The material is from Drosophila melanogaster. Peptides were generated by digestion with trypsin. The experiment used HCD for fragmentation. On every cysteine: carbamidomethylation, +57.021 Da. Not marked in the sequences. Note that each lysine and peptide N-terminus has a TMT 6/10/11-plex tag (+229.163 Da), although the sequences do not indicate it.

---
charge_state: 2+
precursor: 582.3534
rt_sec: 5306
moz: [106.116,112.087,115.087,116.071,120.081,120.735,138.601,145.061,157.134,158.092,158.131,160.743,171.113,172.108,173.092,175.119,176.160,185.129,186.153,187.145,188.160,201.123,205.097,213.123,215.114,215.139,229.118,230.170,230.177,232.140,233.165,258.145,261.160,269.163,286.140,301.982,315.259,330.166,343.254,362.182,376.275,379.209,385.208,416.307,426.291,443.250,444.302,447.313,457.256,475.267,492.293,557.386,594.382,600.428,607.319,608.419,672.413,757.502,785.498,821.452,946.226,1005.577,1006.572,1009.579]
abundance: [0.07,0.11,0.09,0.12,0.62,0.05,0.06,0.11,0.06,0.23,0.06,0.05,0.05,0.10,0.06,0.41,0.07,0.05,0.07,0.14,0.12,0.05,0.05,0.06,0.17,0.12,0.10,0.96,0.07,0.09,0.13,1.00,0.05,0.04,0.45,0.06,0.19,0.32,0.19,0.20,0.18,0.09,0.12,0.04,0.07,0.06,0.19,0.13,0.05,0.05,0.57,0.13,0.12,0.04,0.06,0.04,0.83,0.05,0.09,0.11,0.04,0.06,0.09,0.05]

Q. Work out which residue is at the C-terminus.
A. Arginine, R.

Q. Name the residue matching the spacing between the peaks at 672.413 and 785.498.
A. The gap comes to 113.085. The residue that fits is leucine or isoleucine (L/I), residue mass 113.084.

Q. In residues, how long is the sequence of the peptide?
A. 8 residues long.

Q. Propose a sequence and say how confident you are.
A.
1) LTLDLFGR | 99%

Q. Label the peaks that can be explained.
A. 112.087 [imm R-NH3], 120.081 [imm F], 158.092 [y1-NH3], 175.119 [y1], 187.145 [internal TL-CO], 201.123 [internal LD-CO], 205.097 [internal FG], 215.114 [y2-NH3], 215.139 [internal TL], 229.118 [internal LD], 230.170 [cleaved tag], 232.140 [y2], 233.165 [internal LF-CO], 261.160 [internal LF], 315.259 [a1], 330.166 [internal TLD], 343.254 [b1], 362.182 [y3-NH3], 379.209 [y3], 416.307 [a2], 426.291 [b2-H2O], 443.250 [internal TLDL], 444.302 [b2], 475.267 [y4-NH3], 492.293 [y4], 557.386 [b3], 607.319 [y5], 672.413 [b4], 757.502 [a5], 785.498 [b5], 821.452 [y7]

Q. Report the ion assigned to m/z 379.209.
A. m/z 379.209 = y3; the last 3 residues (FGR), charge 1+.

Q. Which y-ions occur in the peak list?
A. y1, y2, y3, y4, y5 and y7.